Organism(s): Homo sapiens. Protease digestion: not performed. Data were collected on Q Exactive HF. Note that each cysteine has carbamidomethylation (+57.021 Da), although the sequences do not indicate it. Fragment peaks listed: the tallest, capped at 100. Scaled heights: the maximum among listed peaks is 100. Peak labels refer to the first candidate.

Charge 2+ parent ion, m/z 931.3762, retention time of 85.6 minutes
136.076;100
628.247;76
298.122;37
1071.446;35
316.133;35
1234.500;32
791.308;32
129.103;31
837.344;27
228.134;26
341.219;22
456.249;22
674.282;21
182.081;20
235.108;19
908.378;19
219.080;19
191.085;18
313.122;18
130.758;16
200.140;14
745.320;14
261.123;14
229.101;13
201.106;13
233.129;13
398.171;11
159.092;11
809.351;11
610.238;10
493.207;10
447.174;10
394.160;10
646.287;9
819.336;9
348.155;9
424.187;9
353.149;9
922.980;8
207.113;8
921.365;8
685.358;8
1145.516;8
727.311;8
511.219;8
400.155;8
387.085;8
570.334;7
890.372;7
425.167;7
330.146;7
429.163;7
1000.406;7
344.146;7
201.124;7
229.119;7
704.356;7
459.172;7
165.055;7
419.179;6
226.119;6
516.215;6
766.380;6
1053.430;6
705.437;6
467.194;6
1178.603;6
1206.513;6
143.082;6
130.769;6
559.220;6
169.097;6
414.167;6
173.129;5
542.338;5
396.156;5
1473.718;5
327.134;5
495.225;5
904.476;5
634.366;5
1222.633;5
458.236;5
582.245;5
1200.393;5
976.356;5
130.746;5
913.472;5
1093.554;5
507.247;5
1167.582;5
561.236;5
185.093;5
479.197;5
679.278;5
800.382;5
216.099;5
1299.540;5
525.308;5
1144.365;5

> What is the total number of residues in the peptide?
The peptide is 14 residues long.

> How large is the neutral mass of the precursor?
1860.738 Da, obtained as 2 × (m/z − 1.00728).

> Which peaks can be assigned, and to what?
y1 +Y (182.081), y2 +M (313.122), y3 +S (400.155), y5 +PM (628.247), y6 +Y (791.308), b2 +YA (235.108), b3 +Y (398.171), b4 +P (495.225), b6 +YS (745.320), b7 +Y (908.378), b8 +Y (1071.446), b9 +Y (1234.500), y5-H2O (610.238), b6-H2O (727.311), b7-H2O (890.372), b8-H2O (1053.430), a2 (207.113), a9 (1206.513), internal-PMS-H2O (298.122), internal-PMS (316.133), internal-PYS-H2O (330.146), internal-PYS (348.155), internal-YSY-H2O (396.156), internal-YSY (414.167), internal-YPY (424.187), internal-PMSM (447.174), internal-YPMS (479.197), internal-YPYS (511.219), internal-PYSYY (674.282), internal-PYSYYY (837.344), imm. Y (136.076)

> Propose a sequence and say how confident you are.
YAYPYSYYYPMSMY
ID confidence: almost certain

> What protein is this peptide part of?
Leukocyte receptor cluster member 8 (LENG8, Q96PV6), residues 95 to 108.